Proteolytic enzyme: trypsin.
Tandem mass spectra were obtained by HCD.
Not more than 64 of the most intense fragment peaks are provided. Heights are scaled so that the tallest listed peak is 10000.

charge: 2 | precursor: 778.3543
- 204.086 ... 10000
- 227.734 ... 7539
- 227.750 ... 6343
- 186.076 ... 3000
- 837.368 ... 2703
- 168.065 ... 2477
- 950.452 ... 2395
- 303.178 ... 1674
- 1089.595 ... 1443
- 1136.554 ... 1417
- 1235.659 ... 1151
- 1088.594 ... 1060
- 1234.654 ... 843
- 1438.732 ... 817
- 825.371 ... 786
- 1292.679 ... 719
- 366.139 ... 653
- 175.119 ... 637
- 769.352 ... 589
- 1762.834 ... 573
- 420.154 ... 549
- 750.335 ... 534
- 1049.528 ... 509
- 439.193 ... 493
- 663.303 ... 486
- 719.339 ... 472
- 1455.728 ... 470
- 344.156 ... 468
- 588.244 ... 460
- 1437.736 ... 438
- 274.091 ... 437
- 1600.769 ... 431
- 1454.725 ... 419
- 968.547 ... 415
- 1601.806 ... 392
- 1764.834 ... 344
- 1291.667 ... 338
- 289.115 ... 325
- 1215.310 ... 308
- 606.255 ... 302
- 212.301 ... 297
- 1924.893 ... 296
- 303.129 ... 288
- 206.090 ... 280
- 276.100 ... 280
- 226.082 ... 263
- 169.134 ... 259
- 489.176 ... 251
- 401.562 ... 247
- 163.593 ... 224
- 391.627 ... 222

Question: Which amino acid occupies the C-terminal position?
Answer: Residue: arginine (R).

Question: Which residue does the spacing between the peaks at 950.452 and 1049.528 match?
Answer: Spacing 99.076 -> valine (V), residue mass 99.068.

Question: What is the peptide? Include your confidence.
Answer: SGSGMSVISSSSADQR
Confidence: 0.99

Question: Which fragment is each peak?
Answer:
175.119,y1
276.100,int SGM
289.115,b4
303.178,y2
420.154,b5
489.176,b6-H2O
588.244,b7-H2O
606.255,b7
663.303,y6
719.339,b8
750.335,y7
769.352,parent-H2O++
837.368,y8
950.452,y9
1049.528,y10
1136.554,y11

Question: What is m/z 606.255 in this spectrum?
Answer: At m/z 606.255: b7, corresponding to the first 7 residues (SGSGMSV), charge 1+.

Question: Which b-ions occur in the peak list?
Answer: b4, b5, b7 and b8.

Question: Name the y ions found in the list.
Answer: y1, y2, y6, y7, y8, y9, y10 and y11.